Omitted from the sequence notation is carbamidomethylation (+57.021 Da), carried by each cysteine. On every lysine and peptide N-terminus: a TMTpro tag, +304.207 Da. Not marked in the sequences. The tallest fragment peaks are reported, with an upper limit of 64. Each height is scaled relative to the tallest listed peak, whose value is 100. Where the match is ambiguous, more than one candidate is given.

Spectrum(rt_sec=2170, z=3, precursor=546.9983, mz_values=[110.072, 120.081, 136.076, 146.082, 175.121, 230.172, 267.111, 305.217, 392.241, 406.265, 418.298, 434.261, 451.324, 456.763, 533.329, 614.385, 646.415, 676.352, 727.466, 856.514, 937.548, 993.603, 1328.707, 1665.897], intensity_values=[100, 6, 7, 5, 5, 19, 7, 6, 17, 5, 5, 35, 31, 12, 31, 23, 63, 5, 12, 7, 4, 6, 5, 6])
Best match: EVLHELYK
Assignment confidence: near certain
PTMs: only the fixed ones
Elemental formula: C64[13C]14H125N13[15N]4O20
Calculated mass: 1637.9638 Da
Intensity explained: 84%
Backbone bonds with an ion: 7 of 7
Neutral mass: 1637.973 Da
Fragment annotation: 110.07 -> immonium H, 646.42 -> b_3, 434.26 -> b_1, 533.33 -> b_2, 451.32 -> y_1, 614.39 -> y_2, 392.24 -> b_4²⁺, 456.76 -> b_5²⁺, 727.47 -> y_3, 267.11 -> internal-HE, 856.51 -> y_4, 136.08 -> immonium Y, 305.22 -> tag ion, 406.27 -> a_1

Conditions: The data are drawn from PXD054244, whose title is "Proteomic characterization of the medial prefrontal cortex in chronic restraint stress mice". The sample under study is from Mus musculus. The sample: material: medial prefrontal cortex. The proteins underwent trypsin digestion. Instrument for these spectra: Orbitrap Fusion Lumos.